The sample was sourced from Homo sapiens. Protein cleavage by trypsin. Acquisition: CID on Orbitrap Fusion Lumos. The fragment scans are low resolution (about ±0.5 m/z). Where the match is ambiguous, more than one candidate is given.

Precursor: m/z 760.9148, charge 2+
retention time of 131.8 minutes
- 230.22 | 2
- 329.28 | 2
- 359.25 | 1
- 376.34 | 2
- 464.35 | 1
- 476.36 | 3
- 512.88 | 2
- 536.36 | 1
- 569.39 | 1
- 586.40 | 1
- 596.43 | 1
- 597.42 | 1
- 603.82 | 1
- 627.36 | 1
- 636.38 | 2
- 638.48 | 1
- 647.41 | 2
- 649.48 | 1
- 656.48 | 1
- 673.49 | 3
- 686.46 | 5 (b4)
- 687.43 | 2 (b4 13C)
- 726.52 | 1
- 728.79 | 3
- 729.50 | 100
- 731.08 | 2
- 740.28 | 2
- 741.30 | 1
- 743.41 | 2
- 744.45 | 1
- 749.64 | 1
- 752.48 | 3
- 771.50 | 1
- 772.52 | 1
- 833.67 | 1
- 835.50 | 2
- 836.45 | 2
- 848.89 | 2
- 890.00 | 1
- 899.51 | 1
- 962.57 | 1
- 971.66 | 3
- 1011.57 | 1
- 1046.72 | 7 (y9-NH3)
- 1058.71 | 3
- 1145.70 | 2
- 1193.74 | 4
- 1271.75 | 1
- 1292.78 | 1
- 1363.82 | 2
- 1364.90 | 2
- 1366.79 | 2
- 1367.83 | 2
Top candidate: [TMT6plex]-EVIDM[Oxidation]ELSALR (very likely)
PTMs: a TMT 6/10/11-plex tag on the N-terminus and oxidation on M5; Theoretical neutral mass: 1519.8119 Da; Precursor error: +2.1 ppm; Intensity explained: 7%; Cleavages seen: 1 of 10; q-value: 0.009; Organism: Homo sapiens; Precursor neutral mass: 1519.815 Da; Residues the ladder does not order: E1-D4, M5-R11